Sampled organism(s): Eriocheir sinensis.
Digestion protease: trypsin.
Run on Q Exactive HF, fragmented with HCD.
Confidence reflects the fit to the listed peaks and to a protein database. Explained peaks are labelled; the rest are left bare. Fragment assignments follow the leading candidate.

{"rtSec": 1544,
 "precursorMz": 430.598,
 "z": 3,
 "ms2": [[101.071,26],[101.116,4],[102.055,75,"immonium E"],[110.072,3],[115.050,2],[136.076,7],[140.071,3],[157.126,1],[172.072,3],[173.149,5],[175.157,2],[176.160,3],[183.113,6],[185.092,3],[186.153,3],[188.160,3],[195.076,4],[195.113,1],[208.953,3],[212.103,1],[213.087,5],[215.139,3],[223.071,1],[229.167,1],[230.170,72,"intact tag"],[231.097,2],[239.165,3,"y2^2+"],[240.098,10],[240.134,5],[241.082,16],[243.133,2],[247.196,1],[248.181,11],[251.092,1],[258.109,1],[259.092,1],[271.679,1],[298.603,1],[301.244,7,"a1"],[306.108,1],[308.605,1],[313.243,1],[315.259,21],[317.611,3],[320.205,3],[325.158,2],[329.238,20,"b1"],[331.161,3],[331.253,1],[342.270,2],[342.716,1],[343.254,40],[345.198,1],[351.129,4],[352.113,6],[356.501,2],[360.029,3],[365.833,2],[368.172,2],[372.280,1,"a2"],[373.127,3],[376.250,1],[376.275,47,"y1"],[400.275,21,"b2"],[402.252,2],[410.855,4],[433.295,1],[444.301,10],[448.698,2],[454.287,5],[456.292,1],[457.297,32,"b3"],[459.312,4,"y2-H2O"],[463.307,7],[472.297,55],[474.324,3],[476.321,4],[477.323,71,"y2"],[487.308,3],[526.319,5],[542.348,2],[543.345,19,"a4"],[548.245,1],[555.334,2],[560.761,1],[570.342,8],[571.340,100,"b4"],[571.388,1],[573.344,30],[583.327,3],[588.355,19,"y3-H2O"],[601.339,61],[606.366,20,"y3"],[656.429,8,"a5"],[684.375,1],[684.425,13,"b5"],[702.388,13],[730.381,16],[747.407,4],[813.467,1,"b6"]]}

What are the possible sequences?
(tmt)-VAGNLETK(tmt) (secure, 99%)

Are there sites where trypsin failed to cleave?
None were missed.

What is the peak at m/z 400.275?
The ion at m/z 400.275 is b2, corresponding to the first 2 residues (VA), charge 1+.

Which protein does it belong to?
Voltage-dependent anion-selective channel (D9IG67), residues 53 to 60.